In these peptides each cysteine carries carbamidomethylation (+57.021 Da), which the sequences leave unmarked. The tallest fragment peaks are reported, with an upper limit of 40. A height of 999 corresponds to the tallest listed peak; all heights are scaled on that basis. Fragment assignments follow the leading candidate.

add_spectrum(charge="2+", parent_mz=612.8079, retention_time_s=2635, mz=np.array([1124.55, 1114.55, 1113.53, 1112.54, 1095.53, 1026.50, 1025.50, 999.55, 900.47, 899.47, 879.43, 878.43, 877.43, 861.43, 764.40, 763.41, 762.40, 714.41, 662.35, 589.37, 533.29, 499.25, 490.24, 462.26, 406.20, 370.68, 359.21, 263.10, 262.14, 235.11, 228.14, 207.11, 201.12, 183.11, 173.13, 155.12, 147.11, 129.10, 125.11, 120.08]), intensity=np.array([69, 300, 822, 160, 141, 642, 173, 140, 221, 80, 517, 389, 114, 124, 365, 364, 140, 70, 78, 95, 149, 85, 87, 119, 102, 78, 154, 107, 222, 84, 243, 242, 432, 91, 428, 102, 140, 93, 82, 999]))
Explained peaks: immonium F 120.08, b2 201.12, a2 173.13, y2 262.14, y5 533.29, y1 147.11, y7 762.40, y4 462.26, y8 877.43, y1-H2O 129.10, b2-H2O 183.11
Potential peptides:
#1 LSFDTQASIDK, probability 0.99
Modified residues: none
Calculated mass: 1223.6034 Da
Precursor mass error: -1.7 ppm
Matched intensity: 32%
Backbone bonds with an ion: 7 of 10
Protein match: Transaldolase (AO090020000520, Q2U426)
Order not fixed by the main ion series: L1-S2, T5-Q6, S8-I9

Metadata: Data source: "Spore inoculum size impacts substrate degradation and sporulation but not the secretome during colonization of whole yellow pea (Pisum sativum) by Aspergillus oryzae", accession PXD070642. Species listed for the study: Lathyrus oleraceus and Aspergillus oryzae RIB40. Conditions of this sample: material: aqueous extract of colonized pea; time: 7 days; medium: whole yellow pea (solid-state fermentation). The digesting enzyme was trypsin. Instrument = Orbitrap Exploris 480.